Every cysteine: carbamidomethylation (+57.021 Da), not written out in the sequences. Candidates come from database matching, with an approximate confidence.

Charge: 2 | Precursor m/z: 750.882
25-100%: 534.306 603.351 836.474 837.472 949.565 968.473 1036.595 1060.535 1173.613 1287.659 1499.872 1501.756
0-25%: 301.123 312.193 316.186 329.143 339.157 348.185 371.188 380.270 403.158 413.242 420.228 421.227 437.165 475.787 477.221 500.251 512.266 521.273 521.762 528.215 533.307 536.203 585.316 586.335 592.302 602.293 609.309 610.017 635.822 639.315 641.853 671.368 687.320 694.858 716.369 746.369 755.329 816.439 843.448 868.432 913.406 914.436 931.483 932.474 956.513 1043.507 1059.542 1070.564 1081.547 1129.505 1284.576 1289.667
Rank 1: NVNIQN[Deamidated]FHISWK
Probability correct: 60%
Competing matches: NVNIQ[Deamidated]NFHISWK (20%); another sequence or form (20%)
Same sequence; the site is what is uncertain.
Fragment annotation (top candidate):
y3 +SWK: 420.23
y4 +I: 533.31
y7 +N[Deamidated]FH: 932.47
y8 +Q: 1060.54
y9 +I: 1173.61
y10 +N: 1287.66
b8: 968.47
b9 +I: 1081.55
y8-NH3: 1043.51
y8-H2O^2+: 521.76
y10-NH3^2+: 635.82

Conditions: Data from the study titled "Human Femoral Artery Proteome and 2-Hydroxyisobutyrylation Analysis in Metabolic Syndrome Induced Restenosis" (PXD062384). This one is from Homo sapiens. Digested with trypsin. The experiment used timsTOF Pro as its mass spectrometer. Fragment m/z values are singly charged equivalents where a charge could be assigned, and as recorded otherwise.